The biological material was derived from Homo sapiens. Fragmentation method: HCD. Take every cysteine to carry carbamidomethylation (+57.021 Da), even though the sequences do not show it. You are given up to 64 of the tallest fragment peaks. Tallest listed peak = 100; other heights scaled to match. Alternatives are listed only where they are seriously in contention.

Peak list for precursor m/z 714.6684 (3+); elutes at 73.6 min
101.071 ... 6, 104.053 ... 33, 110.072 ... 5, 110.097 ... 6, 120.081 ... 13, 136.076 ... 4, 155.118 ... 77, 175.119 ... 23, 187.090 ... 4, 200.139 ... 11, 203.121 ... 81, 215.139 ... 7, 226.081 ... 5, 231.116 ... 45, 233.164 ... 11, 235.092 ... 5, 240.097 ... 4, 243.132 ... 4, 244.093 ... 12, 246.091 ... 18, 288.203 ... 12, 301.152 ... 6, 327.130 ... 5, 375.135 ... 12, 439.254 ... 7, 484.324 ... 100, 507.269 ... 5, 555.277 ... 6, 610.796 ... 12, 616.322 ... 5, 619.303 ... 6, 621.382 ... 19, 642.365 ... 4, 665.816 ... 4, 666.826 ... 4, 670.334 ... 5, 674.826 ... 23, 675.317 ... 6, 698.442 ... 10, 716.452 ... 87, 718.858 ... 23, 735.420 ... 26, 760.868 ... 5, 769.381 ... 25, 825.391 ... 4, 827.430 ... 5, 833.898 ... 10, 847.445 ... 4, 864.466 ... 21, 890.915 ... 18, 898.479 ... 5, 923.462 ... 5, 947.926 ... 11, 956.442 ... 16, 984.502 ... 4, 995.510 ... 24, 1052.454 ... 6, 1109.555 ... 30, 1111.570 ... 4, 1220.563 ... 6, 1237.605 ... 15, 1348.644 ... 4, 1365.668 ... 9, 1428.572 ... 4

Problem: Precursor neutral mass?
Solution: 2140.983 Da, from (m/z − 1.00728) × 3.

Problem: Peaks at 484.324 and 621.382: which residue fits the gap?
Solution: That is a gap of 137.058, so it matches histidine (H) (residue mass 137.059).

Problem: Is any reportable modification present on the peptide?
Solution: No, none.

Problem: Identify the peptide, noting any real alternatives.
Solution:
  VMMNETAQQNMENHPVIR (99%)

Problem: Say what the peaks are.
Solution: 101.071 = Q immonium; 104.053 = M immonium; 110.072 = H immonium; 175.119 = y1+; 203.121 = a2+; 226.081 = int(NE-H2O); 231.116 = b2+; 244.093 = int(NE); 246.091 = int(MN); 288.203 = y2+; 301.152 = int(TAQ); 375.135 = int(MNE); 484.324 = y4+; 555.277 = y9++; 610.796 = y10-NH3++; 619.303 = y10++; 621.382 = y5+; 674.826 = y11-NH3++; 718.858 = y12++; 735.420 = y6+; 760.868 = y13-NH3++; 769.381 = y13++; 825.391 = y14-NH3++; 833.898 = y14++; 847.445 = y7-NH3+; 864.466 = y7+; 890.915 = y15++; 947.926 = y16-NH3++; 956.442 = y16++; 995.510 = y8+; 1109.555 = y9+; 1237.605 = y10+; 1348.644 = y11-NH3+; 1365.668 = y11+

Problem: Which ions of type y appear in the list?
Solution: y1, y2, y4, y5, y6, y7, y8, y9, y10, y11, y12, y13, y14, y15 and y16.

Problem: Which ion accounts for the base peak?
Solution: The ion at m/z 484.324 is y4+, corresponding to the last 4 residues (PVIR), charge 1+.